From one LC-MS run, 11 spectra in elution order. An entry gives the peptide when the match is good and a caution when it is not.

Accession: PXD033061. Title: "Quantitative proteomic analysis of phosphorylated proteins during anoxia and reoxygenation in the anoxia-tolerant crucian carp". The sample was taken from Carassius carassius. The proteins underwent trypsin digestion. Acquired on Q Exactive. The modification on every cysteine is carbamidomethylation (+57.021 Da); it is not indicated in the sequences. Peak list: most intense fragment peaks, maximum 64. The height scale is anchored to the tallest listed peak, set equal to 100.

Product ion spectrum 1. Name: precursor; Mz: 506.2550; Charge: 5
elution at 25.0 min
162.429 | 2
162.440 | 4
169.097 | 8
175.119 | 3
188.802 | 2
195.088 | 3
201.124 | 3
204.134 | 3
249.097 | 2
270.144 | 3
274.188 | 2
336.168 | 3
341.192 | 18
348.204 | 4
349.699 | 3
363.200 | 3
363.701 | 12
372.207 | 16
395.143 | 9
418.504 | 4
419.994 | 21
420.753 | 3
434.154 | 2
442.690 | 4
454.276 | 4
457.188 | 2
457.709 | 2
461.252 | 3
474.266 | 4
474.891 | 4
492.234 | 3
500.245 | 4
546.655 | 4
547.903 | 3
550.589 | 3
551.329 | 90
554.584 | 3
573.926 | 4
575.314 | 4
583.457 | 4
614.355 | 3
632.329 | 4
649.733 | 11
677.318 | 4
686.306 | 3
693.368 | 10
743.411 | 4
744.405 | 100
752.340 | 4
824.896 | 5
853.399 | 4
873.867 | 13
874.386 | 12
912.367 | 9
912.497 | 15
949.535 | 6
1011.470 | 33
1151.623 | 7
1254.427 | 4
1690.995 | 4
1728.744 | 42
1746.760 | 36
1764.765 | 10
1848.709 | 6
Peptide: ARS(+79.97)PPEGHPKPGPDSSSLVPIHGK
Probability correct: 90%
Elemental formula: C107H172N33O36P; Monoisotopic mass: 2526.2380 Da; Mass error: +0.2 ppm; Share of listed intensity explained: 30%; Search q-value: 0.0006
Matched peaks: 204.134 y2; 341.192 y3; 348.204 internal PIH; 395.143 b3; 454.276 y4; 551.329 y5; 686.306 b13-NH3++; 752.340 b14++; 912.367 b8; 1746.760 b17-H2O; 1764.765 b17

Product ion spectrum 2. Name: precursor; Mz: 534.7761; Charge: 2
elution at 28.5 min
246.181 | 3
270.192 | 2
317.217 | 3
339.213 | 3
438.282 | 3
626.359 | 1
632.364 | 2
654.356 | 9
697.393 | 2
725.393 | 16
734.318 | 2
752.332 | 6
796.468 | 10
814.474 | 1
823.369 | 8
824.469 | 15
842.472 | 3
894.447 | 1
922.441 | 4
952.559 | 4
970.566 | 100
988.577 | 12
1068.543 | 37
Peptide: RLS(+79.97)VSEAVK
Probability correct: 99%
Elemental formula: C42H78N13O17P; Monoisotopic mass: 1067.5376 Da; Mass error: +0.0 ppm; Share of listed intensity explained: 40%
Matched peaks: 246.181 y2; 270.192 b2; 317.217 y3; 339.213 b3-H3PO4; 438.282 b4-H3PO4; 632.364 y6; 654.356 b6-H3PO4; 725.393 b7-H3PO4; 734.318 b6-H2O; 752.332 b6; 823.369 b7; 894.447 a8; 922.441 b8; 1068.543 p

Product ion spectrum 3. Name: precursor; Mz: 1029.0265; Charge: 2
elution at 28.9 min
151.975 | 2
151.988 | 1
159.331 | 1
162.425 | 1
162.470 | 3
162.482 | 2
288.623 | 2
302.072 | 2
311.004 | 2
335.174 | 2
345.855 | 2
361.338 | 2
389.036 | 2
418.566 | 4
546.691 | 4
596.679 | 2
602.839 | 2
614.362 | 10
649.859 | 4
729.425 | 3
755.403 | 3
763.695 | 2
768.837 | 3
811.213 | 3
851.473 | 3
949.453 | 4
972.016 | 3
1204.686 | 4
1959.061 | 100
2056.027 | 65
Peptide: KVEEPATPQKPAS(+79.97)PQLTR
Probability correct: 60%
Matched peaks: 602.839 y11-H3PO4++; 614.362 y5; 755.403 b7; 851.473 y8-H3PO4; 949.453 y8; 1204.686 y11-H3PO4

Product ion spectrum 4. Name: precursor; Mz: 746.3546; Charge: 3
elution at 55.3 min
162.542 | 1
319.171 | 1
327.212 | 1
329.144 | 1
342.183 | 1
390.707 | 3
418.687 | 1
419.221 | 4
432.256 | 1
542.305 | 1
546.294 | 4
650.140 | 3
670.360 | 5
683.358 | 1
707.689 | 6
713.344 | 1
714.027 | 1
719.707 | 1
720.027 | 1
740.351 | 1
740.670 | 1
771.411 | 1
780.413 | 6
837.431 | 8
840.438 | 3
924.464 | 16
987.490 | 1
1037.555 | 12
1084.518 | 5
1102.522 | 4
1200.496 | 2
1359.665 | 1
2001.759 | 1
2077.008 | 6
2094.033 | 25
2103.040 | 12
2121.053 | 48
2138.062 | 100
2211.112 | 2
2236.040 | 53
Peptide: RAVSQQTS(+79.97)FDLSGPHNLSGR
Probability correct: 95%
Elemental formula: C90H146N31O34P; Monoisotopic mass: 2236.0386 Da; Mass error: +1.5 ppm; Share of listed intensity explained: 23%; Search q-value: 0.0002
Matched peaks: 319.171 y3; 327.212 b3; 342.183 y6++; 390.707 y7++; 419.221 y8++; 432.256 y4; 542.305 b5; 546.294 y5; 670.360 b6; 683.358 y6; 740.351 p-H2O+++; 740.670 p-NH3+++; 771.411 b7; 780.413 y7; 837.431 y8; 840.438 b8-H3PO4; 924.464 y9; 987.490 b9-H3PO4; 1037.555 y10; 1102.522 b10-H3PO4; 1200.496 b10; 1359.665 b13-H3PO4

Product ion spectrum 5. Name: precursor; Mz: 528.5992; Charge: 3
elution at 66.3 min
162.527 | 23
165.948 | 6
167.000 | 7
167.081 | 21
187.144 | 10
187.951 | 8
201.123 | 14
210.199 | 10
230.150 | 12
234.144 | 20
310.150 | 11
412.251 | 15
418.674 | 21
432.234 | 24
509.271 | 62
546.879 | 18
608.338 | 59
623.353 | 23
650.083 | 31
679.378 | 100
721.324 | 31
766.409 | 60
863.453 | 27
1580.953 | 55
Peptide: TKLS(+79.97)PNPSAVFQSK
Probability correct: 98%
Elemental formula: C67H111N18O24P; Monoisotopic mass: 1582.7756 Da; Mass error: +0.1 ppm; Share of listed intensity explained: 65%; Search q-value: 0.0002
Matched peaks: 230.150 b2; 234.144 y2; 412.251 b4-H3PO4; 432.234 y8++; 509.271 y4; 608.338 y5; 623.353 b6-H3PO4; 679.378 y6; 721.324 b6; 766.409 y7; 863.453 y8

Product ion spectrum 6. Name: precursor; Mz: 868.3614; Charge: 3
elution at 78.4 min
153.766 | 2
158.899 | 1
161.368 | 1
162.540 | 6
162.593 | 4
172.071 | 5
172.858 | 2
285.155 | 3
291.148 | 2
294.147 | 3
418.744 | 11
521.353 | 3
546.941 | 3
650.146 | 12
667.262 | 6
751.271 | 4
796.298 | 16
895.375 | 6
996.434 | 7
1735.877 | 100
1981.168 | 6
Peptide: GNLPS(+79.97)PALESSDSSNATVEDEEM(+15.99)K
Probability correct: 45%
Also possible: GNLPSPALESSDSS(+79.97)NATVEDEEM(+15.99)K, 10%; GNLPSPALESSDS(+79.97)SNATVEDEEM(+15.99)K, 10%; GNLPSPALESS(+79.97)DSSNATVEDEEM(+15.99)K, 10%
Too few site-determining ions to place the modification firmly.
Matched peaks (best match): 172.071 b2; 285.155 b3; 294.147 y2; 667.262 y5; 796.298 y6; 895.375 y7; 996.434 y8

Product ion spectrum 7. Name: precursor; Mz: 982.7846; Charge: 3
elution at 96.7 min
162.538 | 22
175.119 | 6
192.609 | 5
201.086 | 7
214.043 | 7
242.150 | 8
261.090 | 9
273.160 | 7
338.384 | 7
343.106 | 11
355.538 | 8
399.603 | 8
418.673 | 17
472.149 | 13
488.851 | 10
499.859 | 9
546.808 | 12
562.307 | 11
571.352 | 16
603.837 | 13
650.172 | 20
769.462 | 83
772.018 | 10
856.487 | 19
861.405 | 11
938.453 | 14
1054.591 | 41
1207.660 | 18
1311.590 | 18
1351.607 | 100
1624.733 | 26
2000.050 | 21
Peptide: ECAEILLQHGCPSETS(+79.97)PTSPTPVLSR
Probability correct: 85%
Elemental formula: C120H197N34O46PS2; Monoisotopic mass: 2945.3300 Da; Mass error: +0.7 ppm; Share of listed intensity explained: 44%
Matched peaks: 175.119 y1; 201.086 internal AE; 242.150 internal LQ; 343.106 b3-H2O; 472.149 b4-H2O; 562.307 y11-H3PO4++; 571.352 y5; 769.462 y7; 856.487 y8; 1054.591 y10; 1311.590 b11; 1624.733 b14

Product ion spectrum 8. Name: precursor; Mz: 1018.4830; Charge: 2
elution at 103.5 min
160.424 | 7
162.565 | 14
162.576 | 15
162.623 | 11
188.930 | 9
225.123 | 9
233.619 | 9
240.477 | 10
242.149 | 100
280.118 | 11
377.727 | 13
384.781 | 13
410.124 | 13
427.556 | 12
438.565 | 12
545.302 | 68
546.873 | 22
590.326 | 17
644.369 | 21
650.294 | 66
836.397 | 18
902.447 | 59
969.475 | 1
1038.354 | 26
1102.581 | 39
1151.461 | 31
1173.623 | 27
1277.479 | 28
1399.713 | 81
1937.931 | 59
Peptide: LQVES(+79.97)PEATVEEVGNVQK
Probability correct: 90%
Elemental formula: C83H139N22O35P; Monoisotopic mass: 2034.9511 Da; Mass error: +0.2 ppm; Share of listed intensity explained: 49%; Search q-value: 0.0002
Matched peaks: 225.123 b2-NH3; 242.149 b2; 545.302 y5; 644.369 y6; 902.447 y8; 969.475 p-H3PO4++; 1102.581 y10; 1173.623 y11; 1399.713 y13

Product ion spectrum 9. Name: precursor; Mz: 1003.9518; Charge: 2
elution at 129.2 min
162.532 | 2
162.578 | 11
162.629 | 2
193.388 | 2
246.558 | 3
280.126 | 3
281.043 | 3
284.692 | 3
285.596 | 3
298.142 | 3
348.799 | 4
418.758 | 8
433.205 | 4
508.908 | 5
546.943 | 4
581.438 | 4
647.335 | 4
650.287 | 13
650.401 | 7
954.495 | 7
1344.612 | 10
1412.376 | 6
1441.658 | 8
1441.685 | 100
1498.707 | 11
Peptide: S(+79.97)IDLGPPELQDDTLEER
Probability correct: 90%
Elemental formula: C81H132N21O36P; Monoisotopic mass: 2005.8881 Da; Mass error: +0.4 ppm; Share of listed intensity explained: 58%; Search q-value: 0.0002
Matched peaks: 298.142 b3-H3PO4; 433.205 y3; 647.335 y5; 1344.612 y11; 1441.685 y12; 1498.707 y13

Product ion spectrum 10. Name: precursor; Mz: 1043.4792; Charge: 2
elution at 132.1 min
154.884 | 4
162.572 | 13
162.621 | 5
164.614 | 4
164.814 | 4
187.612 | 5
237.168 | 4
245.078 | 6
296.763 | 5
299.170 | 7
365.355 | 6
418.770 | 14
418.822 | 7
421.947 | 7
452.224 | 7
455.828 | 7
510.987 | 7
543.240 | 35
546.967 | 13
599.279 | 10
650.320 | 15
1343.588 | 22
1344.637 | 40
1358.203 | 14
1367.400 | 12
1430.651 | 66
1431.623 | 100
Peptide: DELNAISGPNEFAEFYNR
Probability correct: 90%
Elemental formula: C92H132N24O32; Monoisotopic mass: 2084.9439 Da; Mass error: -0.0 ppm; Share of listed intensity explained: 32%; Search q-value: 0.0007
Matched peaks: 245.078 b2; 299.170 internal LNA; 452.224 y3; 543.240 b5; 1343.588 y11; 1430.651 y12

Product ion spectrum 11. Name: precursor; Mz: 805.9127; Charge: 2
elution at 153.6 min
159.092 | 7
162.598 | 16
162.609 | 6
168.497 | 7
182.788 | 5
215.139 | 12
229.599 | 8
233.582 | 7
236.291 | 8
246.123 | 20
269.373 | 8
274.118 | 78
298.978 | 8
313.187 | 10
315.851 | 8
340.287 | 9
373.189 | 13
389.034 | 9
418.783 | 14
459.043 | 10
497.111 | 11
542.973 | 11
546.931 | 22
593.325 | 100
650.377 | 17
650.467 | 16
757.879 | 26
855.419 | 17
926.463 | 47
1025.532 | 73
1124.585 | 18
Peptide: SWVNVVAFDPFTTK
Probability correct: 99%
Elemental formula: C77H111N17O21; Monoisotopic mass: 1609.8140 Da; Mass error: -2.0 ppm; Share of listed intensity explained: 62%; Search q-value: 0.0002
Matched peaks: 159.092 imm W; 246.123 a2; 274.118 b2; 313.187 internal VNV; 373.189 b3; 593.325 y5; 855.419 y7; 926.463 y8; 1025.532 y9; 1124.585 y10